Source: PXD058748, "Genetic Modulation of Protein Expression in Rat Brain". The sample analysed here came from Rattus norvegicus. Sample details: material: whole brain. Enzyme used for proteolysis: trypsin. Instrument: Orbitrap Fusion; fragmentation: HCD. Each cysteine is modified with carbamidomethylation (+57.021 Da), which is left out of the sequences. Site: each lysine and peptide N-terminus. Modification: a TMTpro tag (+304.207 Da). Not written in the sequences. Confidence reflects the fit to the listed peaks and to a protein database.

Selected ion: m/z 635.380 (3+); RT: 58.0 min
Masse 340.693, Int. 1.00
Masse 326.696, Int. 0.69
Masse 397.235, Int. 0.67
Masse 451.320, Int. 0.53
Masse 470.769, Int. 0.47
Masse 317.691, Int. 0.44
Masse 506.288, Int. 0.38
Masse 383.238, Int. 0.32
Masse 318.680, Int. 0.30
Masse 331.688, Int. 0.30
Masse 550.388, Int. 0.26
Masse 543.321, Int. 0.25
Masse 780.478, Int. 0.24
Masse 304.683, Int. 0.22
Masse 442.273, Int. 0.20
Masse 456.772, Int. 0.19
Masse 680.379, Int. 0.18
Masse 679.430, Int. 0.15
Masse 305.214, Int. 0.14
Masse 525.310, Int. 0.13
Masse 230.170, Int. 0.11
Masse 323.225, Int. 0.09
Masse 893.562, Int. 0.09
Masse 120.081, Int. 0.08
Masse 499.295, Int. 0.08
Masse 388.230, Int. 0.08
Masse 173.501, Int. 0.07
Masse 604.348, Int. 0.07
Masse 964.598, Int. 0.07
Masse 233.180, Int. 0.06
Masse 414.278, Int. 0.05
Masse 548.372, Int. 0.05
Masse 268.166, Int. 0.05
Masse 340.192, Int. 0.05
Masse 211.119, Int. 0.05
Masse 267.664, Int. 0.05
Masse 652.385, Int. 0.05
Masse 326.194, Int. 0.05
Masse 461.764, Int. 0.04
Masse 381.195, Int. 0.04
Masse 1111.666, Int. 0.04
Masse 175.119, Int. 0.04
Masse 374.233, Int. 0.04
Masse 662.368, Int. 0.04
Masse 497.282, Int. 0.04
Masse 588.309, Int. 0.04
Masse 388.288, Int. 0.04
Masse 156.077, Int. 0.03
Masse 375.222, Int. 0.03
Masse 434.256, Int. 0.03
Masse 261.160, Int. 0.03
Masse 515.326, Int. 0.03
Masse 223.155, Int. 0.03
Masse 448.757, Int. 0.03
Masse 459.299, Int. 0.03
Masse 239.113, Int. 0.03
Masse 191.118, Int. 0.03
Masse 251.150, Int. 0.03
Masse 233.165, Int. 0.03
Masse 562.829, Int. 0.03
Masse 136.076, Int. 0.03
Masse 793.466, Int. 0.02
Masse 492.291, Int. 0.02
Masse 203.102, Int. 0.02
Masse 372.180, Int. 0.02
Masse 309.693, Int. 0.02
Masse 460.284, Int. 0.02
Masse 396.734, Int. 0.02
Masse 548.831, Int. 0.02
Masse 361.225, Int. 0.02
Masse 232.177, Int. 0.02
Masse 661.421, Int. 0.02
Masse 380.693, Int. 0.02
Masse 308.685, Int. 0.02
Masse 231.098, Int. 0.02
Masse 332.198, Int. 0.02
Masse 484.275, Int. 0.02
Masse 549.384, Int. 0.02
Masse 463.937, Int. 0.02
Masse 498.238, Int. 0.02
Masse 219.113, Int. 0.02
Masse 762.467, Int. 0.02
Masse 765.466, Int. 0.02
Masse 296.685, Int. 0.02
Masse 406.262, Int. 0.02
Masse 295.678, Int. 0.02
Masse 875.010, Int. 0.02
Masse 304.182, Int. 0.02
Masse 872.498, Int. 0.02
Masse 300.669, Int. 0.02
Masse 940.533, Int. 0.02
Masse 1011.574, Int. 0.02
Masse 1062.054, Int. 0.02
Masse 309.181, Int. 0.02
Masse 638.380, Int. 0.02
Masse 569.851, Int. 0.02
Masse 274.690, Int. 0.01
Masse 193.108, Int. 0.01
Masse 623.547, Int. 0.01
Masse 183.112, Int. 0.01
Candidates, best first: {"HTHLFALTEVK": 0.99}
Bond coverage: 10 of 10 | Residues the ladder does not order: none
Peaks accounted for: {"120.081": "F immonium", "191.118": "int FA-28", "203.102": "int TE-28", "211.119": "int TH-28", "219.113": "int FA", "223.155": "int HL-28", "231.098": "int TE", "233.165": "int LF-28", "239.113": "int TH", "251.150": "int HL", "261.160": "int LF", "305.214": "intact tag", "331.688": "b3-18^2", "332.198": "int LFA", "340.693": "b3^2", "388.230": "b4-18^2", "397.235": "b4^2", "414.278": "a1", "442.273": "b1", "451.320": "y1", "461.764": "b5-18^2", "470.769": "b5^2", "497.282": "b6-18^2", "506.288": "b6^2", "515.326": "a2", "525.310": "b2-18", "543.321": "b2", "550.388": "y2", "562.829": "b7^2", "604.348": "b8-18^2", "652.385": "a3", "661.421": "y3-18", "662.368": "b3-18", "679.430": "y3", "680.379": "b3", "762.467": "y4-18", "765.466": "a4", "780.478": "y4", "793.466": "b4", "893.562": "y5", "940.533": "b5", "964.598": "y6", "1011.574": "b6", "1111.666": "y7"}